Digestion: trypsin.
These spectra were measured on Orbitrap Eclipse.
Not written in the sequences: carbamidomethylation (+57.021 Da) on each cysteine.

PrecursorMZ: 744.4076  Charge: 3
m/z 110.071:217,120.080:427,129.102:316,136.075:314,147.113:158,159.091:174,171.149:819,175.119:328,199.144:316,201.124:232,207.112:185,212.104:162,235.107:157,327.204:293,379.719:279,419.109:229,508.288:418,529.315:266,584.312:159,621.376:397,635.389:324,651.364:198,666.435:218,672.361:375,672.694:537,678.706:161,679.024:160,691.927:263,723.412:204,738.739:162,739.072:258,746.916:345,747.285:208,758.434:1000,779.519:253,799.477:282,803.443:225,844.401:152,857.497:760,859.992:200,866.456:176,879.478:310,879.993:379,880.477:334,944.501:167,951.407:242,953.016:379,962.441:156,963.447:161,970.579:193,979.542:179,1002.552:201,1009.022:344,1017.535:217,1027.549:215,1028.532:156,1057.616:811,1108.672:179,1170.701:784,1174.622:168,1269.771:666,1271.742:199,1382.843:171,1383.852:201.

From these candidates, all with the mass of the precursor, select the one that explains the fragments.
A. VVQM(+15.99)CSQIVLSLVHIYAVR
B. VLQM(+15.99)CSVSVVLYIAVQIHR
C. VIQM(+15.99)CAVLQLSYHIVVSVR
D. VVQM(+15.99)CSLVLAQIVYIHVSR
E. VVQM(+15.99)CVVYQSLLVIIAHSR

Chosen: A (VVQM(+15.99)CSQIVLSLVHIYAVR).

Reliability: firm
What each peak is: 175.12 [y1+], 508.29 [y4+], 621.38 [y5+], 758.43 [y6+], 379.72 [y6++], 857.50 [y7+], 970.58 [y8+], 1057.62 [y9+], 529.32 [y9++], 1170.70 [y10+], 1269.77 [y11+], 635.39 [y11++], 1382.84 [y12+], 691.93 [y12++], 799.48 [y14++], 879.48 [y15++], 953.02 [y16++], 199.14 [b2+], 327.20 [b3+], 962.44 [b8+], 944.50 [y16-NH3++], 171.15 [a2+], 738.74 [precursor-NH3+++], 201.12 [int LS], 207.11 [int YA-CO], 235.11 [int YA], 110.07 [immonium H], 136.08 [immonium Y], 739.07 [precursor-NH3+++ isotope], 963.45 [b8+ isotope], 1383.85 [y12+ isotope]
Probably co-isolated: EGLQRPPTPFTDLLGHVLLK, charge 3, m/z 744.42; its peaks: 147.11 [y1+], 584.31 [b5+], 666.44 [y6+], 779.52 [y7+], 1108.67 [y10+]